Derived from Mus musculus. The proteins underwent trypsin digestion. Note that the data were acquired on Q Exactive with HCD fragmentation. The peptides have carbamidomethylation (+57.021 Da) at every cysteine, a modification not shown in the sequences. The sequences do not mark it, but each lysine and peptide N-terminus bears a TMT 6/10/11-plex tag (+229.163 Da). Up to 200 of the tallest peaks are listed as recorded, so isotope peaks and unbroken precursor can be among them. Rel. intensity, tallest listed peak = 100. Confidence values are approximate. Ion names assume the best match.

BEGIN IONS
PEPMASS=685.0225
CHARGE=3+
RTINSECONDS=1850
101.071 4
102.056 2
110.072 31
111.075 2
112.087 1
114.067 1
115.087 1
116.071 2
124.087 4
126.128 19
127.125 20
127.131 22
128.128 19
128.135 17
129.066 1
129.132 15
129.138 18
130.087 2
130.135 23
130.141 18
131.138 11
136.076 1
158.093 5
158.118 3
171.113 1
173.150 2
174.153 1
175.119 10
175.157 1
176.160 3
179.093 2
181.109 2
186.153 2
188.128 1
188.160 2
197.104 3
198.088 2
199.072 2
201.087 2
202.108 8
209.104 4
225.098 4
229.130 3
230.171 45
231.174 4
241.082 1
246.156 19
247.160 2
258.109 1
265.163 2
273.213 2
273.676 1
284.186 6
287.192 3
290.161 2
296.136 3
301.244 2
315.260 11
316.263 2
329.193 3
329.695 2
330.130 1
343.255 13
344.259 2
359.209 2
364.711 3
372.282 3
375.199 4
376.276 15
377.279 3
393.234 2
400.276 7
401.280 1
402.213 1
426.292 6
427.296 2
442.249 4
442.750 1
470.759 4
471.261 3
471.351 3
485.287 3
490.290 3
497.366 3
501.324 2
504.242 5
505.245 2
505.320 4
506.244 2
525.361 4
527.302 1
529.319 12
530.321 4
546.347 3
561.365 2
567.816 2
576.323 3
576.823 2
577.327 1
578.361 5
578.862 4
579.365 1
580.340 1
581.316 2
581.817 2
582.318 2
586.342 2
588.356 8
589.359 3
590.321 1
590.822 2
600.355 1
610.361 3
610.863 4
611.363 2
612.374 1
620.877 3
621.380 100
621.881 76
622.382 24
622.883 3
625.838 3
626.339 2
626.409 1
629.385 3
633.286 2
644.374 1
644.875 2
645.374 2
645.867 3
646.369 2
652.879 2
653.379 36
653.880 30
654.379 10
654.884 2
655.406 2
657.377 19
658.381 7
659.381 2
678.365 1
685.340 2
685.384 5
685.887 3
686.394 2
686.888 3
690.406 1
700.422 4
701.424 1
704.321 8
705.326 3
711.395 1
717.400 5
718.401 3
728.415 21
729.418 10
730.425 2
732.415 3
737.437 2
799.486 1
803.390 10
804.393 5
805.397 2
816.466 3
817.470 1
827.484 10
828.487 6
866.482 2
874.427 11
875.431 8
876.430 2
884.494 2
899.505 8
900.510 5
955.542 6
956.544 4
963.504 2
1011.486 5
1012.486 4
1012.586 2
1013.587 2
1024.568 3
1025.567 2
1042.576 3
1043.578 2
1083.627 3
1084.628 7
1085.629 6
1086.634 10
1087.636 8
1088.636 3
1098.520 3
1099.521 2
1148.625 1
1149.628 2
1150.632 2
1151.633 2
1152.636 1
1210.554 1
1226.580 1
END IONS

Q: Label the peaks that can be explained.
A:
175.119  y1
246.156  y2
375.199  y3
504.242  y4
633.286  y5
704.321  y6
803.390  y7
874.427  y8
1011.486  y9
506.244  y9(2+)
1098.520  y10
1226.580  y11
287.192  b1
400.276  b2
529.319  b3
657.377  b4
728.415  b5
827.484  b6
955.542  b7
1042.576  b8
590.321  b9(2+)
625.838  b10(2+)
158.093  y1-NH3
229.130  y2-NH3
711.395  b5-NH3
1024.568  b8-H2O
581.316  b9-H2O(2+)
372.282  a2
501.324  a3
629.385  a4
700.422  a5
799.486  a6
296.136  int. SHA
330.130  int. AEE
101.071  imm Q
102.056  imm E
110.072  imm H
112.087  imm R-NH3
230.171  whole tag
126.128  tag reporter
127.125  tag reporter
127.131  tag reporter
128.128  tag reporter
128.135  tag reporter
129.132  tag reporter
129.138  tag reporter
130.135  tag reporter
130.141  tag reporter
131.138  tag reporter
111.075  imm H iso1
231.174  whole tag iso1
247.160  y2 iso1
401.280  b2 iso1
505.245  y4 iso1
530.321  b3 iso1
581.817  b9-H2O(2+) iso1
582.318  b9-H2O(2+) iso2
626.339  b10(2+) iso1
658.381  b4 iso1
659.381  b4 iso2
701.424  a5 iso1
705.326  y6 iso1
729.418  b5 iso1
730.425  b5 iso2
804.393  y7 iso1
805.397  y7 iso2
828.487  b6 iso1
875.431  y8 iso1
876.430  y8 iso2
956.544  b7 iso1
1012.486  y9 iso1
1025.567  b8-H2O iso1
1043.578  b8 iso1
1099.521  y10 iso1

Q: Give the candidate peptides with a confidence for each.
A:
* GIEQAVQSHAVAEEEAR (prob. 99%)

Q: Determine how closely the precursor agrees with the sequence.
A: Calculation gives m/z 685.0219, hence an error of +0.9 ppm.

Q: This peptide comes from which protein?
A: MICOS complex subunit Mic60 (Immt, Q8CAQ8), residues 547 to 563.

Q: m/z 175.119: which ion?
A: The peak at m/z 175.119 is assigned to y1, which represents the last residue (R), charge 1+.